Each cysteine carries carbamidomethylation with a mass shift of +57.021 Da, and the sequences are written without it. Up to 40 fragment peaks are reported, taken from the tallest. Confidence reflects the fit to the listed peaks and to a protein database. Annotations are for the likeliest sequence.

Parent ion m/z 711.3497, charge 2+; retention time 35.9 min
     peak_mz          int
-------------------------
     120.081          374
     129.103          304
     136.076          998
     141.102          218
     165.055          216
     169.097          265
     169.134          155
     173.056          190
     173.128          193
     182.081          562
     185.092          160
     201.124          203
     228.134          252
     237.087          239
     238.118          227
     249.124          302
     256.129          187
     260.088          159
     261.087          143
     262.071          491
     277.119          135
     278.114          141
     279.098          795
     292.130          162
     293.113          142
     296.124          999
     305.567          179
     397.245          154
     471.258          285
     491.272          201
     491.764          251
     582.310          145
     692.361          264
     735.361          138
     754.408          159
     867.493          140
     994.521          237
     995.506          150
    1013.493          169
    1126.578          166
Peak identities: y1 182.081 | y2 296.124 | y6 692.361 | y9 994.521 | b2 173.056 | b3 260.088 | b11 1013.493 | b12 1126.578 | y2-H2O 278.114 | y2-NH3 279.098 | int(PA-CO) 141.102 | int(PA) 169.097 | int(SI-CO) 173.128 | int(SP) 185.092 | int(SI) 201.124 | int(IN) 228.134 | int(SPA-H2O) 238.118 | int(SPA) 256.129 | int(PVSI) 397.245 | int(PASSK) 471.258 | imm(Y) 136.076
Best hit: GDSPASSKPVSINY
Posterior probability: 0.99
PTMs: none; Intensity explained: 63%; Backbone bonds with an ion: 7 of 13; Source protein: Fibronectin (Fn1, P11276); Location: 1615-1628; Organism: Mus musculus; Observed mass: 1420.685 Da; Termini: one end was not made by the enzyme; Order not shown by the fragments: G1-D2, P4-A5, S6-K8, P9-S11

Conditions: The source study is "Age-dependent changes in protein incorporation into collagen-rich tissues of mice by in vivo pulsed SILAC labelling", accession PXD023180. Derived from Mus musculus. Digestion enzyme: trypsin. For these spectra the fragmentation method was HCD.